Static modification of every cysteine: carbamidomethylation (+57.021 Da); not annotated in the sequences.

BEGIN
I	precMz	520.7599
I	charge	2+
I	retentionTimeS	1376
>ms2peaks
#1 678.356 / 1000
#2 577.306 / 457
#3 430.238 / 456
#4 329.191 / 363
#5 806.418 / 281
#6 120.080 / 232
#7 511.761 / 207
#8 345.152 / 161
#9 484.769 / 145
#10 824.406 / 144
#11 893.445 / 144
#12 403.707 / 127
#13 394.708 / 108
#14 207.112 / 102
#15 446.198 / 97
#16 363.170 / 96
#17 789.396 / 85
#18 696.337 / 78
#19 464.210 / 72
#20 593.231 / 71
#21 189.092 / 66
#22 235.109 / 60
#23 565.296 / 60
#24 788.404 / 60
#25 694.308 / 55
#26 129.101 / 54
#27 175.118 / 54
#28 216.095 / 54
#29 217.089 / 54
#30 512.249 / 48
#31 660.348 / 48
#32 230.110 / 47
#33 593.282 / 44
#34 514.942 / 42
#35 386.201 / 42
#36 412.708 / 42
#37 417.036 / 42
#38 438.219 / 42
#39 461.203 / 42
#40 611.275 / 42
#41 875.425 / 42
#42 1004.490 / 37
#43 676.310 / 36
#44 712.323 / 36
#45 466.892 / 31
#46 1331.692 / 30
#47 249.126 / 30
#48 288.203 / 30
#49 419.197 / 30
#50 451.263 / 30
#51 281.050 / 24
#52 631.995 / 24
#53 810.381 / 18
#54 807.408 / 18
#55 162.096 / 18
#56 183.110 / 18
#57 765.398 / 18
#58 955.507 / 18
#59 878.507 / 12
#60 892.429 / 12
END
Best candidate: FSQTFTPGR 99%
Chemical formula: C47H69N13O14
Precursor error: -3.3 ppm
Matched intensity: 77%
Bond coverage: 7 of 8
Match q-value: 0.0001
Matched peaks: 175.118 -> y1, 329.191 -> y3, 430.238 -> y4, 577.306 -> y5, 678.356 -> y6, 806.418 -> y7, 403.707 -> y7^2, 893.445 -> y8, 235.109 -> b2, 363.170 -> b3, 464.210 -> b4, 611.275 -> b5, 712.323 -> b6, 660.348 -> y6-H2O, 788.404 -> y7-H2O, 789.396 -> y7-NH3, 394.708 -> y7-H2O^2, 875.425 -> y8-H2O, 438.219 -> y8-H2O^2, 345.152 -> b3-H2O, 446.198 -> b4-H2O, 593.282 -> b5-H2O, 694.308 -> b6-H2O, 207.112 -> a2, 511.761 -> precursor-H2O^2, 512.249 -> precursor-NH3^2, 216.095 -> internal SQ, 120.080 -> immonium F

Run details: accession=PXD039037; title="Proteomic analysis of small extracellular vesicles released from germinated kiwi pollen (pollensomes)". Derived from Actinidia chinensis. The sample: material: extracellular vesicles from pollen; treatment: germinated pollen; medium: germination medium (10% sucrose, boric acid, calcium nitrate). For digestion, trypsin was used. The mass spectrometer used for acquisition was TripleTOF 6600.